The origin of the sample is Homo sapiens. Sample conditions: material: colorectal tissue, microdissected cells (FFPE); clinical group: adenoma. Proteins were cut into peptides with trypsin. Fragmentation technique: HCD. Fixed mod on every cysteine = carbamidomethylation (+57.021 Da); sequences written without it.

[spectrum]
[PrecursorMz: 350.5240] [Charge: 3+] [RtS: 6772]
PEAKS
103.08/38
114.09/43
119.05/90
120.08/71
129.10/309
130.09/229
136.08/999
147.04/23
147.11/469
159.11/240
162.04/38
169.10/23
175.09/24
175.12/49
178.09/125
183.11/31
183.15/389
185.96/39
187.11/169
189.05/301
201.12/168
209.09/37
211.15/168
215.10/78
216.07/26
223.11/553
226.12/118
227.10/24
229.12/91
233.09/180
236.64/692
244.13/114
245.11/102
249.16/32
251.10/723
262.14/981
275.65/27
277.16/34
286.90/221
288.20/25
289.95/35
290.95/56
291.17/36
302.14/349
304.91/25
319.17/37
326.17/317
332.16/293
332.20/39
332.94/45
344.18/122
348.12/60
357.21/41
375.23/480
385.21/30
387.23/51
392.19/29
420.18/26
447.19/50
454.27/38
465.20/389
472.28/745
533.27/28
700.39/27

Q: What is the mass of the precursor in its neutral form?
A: Neutral mass = 3 × (m/z − 1.00728) = 1048.550 Da.

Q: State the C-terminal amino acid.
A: K, lysine.

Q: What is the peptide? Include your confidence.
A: YSVDIPLDK - very strong, 99%

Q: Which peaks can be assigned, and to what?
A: Y immonium at 136.08 | y2 at 262.14 | y4 at 472.28 | b2 at 251.10 | y4 2+ at 236.64 | a2 at 223.11 | y3 at 375.23 | y1 at 147.11 | IP-CO internal at 183.15 | b4 at 465.20 | SVD internal at 302.14 | DIP internal at 326.17 | y1-H2O at 129.10 | b3-H2O at 332.16 | SV-CO internal at 159.11 | y1-NH3 at 130.09 | b2-H2O at 233.09 | SV internal at 187.11 | IP internal at 211.15 | DI-CO internal at 201.12 | y2-H2O at 244.13 | y2-NH3 at 245.11 | DI internal at 229.12 | VD internal at 215.10 | b4-H2O at 447.19 | y3-H2O at 357.21 | y4-H2O at 454.27 | y6 at 700.39 | SV-H2O internal at 169.10

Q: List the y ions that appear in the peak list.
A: y1, y2, y3, y4 and y6.

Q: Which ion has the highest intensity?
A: m/z: 136.08 | Ion: Y immonium | Description: the immonium ion of tyrosine